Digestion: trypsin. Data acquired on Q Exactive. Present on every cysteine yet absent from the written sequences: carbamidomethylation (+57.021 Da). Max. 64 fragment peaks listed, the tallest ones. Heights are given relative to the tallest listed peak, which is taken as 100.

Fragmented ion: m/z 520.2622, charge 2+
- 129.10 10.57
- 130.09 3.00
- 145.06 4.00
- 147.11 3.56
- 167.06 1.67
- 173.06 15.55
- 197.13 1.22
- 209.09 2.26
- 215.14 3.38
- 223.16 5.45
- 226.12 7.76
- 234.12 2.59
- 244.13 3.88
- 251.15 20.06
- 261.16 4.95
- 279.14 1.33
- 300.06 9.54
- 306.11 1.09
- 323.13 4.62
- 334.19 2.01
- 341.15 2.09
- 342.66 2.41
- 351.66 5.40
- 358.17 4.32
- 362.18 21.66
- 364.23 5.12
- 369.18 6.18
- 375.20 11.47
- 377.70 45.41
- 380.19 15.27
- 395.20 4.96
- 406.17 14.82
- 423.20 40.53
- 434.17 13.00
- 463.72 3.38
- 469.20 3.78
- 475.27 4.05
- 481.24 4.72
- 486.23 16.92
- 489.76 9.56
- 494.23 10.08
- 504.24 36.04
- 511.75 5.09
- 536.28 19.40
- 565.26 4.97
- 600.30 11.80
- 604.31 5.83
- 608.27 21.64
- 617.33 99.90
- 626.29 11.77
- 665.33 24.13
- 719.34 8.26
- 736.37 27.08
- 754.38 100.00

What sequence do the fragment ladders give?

The precursor at m/z 520.2622, charge 2+, has a neutral mass of 1038.510 Da.

y series from the C-terminal end, starting value H2O + H+ (19.018):
y1 147.11: +128.09 = K
y2 261.16: +114.05 = N
y3 375.20: +114.04 = N
y4 504.24: +129.04 = E
y5 617.33: +113.09 = L/I
y6 754.38: +137.05 = H
Intact peptide (MH+) less the final y ion: 285.14 = a gap that could be E + R, or V + W

Stepping through the b ions from the N-terminus, beginning from a proton (1.007):
b 173.06: +172.05 = a gap that could be D + G
b 423.20: +250.14 = a gap that could be H + L/I
b 536.28: +113.08 = L/I
b 665.33: +129.05 = E
Remaining mass between the last b ion and MH+ - H2O: 356.18 = an open gap

Given the precursor mass, the b ion at 173.06 and the y ion at 754.38 break bonds that are 113.08 apart: L/I

Result: <gap 172.05>LHLENNK, incomplete where a mass is shown. L is written for L/I.

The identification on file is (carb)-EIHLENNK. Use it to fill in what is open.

172.05 Da is (carb)-E, whose residues add up to 172.048.
The peptide's calculated mass is 1038.509 Da.

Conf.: highly likely, 90%
Fragment matches: y1 (147.11); y2 (261.16); y3 (375.20); y4 (504.24); y5 (617.33); y6 (754.38); y6 2+ (377.70); b1 (173.06); b3 (423.20); b4 (536.28); b5 (665.33); y1-H2O (129.10); y1-NH3 (130.09); y2-NH3 (244.13); y3-NH3 (358.17); y4-H2O (486.23); y5-NH3 (600.30); y6-H2O (736.37); y6-NH3 2+ (369.18); a1 (145.06); a3 (395.20); precursor-NH3 2+ (511.75); IH-CO internal (223.16); IH internal (251.15); HLE-H2O internal (362.18); IHL internal (364.23); HLE internal (380.19); HLEN internal (494.23)